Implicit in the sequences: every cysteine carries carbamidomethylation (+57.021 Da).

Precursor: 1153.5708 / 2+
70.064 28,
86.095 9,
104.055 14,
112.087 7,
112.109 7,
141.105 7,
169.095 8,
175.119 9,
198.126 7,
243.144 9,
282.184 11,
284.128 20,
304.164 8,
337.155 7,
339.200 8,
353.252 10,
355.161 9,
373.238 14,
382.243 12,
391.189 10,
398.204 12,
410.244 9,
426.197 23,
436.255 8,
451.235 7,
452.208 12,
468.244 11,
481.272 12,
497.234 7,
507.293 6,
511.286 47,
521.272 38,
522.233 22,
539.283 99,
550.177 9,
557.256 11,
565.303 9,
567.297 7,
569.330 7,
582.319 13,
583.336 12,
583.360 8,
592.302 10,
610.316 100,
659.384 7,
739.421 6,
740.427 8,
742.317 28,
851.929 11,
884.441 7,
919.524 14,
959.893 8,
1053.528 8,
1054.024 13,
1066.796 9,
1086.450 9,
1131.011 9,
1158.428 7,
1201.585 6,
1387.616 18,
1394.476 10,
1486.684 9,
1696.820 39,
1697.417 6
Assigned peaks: {"70.064": "imm P", "86.095": "imm L/I", "104.055": "imm M", "112.087": "imm R-NH3", "175.119": "y1", "282.184": "int. PAI", "304.164": "y2", "337.155": "b4-H2O", "339.200": "int. GPAI", "355.161": "b4", "391.189": "y3", "398.204": "a5", "426.197": "b5", "511.286": "a6", "521.272": "b6-H2O", "522.233": "y4", "539.283": "b6", "592.302": "b7-H2O", "610.316": "b7", "742.317": "y6", "884.441": "y16^2+", "919.524": "b10", "1053.528": "y20^2+", "1054.024": "y20^2+ isotope", "1086.450": "y9", "1387.616": "y12", "1486.684": "y13", "1696.820": "y15"}
Best candidate: AEGPAIAPLVSTLQSEGYMSER (99%)
PTMs: none
Theoretical neutral mass: 2305.1260 Da
Share of listed intensity explained: 65%
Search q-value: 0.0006
Residues the ladder does not order: A1-E2, G3-P4, P8-L9, S11-L13, Q14-E16, G17-Y18

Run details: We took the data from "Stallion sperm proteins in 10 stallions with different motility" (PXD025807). The sample analysed here came from Equus caballus. The sample: material: spermatozoa; method: reversed-phase UHPLC, positive ESI, Q-TOF, auto MS/MS, label-free. Digestion of the proteins employed trypsin. Fragmentation used: CID.